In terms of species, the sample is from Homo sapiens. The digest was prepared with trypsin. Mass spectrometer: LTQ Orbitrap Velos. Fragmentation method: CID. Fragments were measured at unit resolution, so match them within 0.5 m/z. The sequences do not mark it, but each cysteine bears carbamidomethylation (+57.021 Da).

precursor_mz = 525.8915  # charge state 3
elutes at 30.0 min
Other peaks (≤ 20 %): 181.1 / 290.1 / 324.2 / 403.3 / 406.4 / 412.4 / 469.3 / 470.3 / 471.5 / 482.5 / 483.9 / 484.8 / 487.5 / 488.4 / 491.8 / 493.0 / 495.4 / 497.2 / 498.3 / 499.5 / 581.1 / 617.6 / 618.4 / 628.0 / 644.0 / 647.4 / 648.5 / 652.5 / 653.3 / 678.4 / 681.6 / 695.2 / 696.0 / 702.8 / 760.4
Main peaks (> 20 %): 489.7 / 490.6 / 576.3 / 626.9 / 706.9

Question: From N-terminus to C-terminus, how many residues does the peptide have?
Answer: A total of 13 residues.

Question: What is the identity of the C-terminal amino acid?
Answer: Residue: lysine (K).

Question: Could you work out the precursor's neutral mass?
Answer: With 1.00728 as the proton mass, (m/z − 1.00728) × 3 = 1574.653 Da.

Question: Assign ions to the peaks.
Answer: b2 (324.2) | y3 (470.3) | y8++ (489.7) | y10++ (576.3) | y11++ (626.9) | y5 (678.4) | y12++ (706.9)

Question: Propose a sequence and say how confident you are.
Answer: YCTSSEVAAHYCK [high, 99%]

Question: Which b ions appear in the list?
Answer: b2.

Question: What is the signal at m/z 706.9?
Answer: At m/z 706.9 the ion is y12++, which denotes the last 12 residues (CTSSEVAAHYCK), charge 2+.

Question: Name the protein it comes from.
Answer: Phospholipid-transporting ATPase ABCA3 (ABCA3, Q99758), residues 1273 to 1285.